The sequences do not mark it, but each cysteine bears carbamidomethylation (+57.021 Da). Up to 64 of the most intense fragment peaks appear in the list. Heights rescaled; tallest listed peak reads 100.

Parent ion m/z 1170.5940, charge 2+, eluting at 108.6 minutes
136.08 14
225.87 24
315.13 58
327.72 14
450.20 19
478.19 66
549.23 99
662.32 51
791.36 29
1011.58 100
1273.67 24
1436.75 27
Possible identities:
1) (+42.01)-SQGYAIELYFDPALENQVLK: highly likely
Elemental formula: C108H162N24O34; Calculated mass: 2339.1685 Da; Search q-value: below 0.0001
Peak assignments:
136.08 14 imm. Y
225.87 24 ?
315.13 58 b(3)
327.72 14 ?
450.20 19 a(4)
478.19 66 b(4)
549.23 99 b(5)
662.32 51 b(6)
791.36 29 b(7)
1011.58 100 y(9)
1273.67 24 y(11)
1436.75 27 y(12)

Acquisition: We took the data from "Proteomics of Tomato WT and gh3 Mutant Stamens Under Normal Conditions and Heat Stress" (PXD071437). The analysed material came from Solanum lycopersicum. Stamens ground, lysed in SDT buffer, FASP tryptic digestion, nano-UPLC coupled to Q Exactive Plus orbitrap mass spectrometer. Sample details: strain: Micro-Tom; material: stamens from 10 mm floral buds. Protease: trypsin.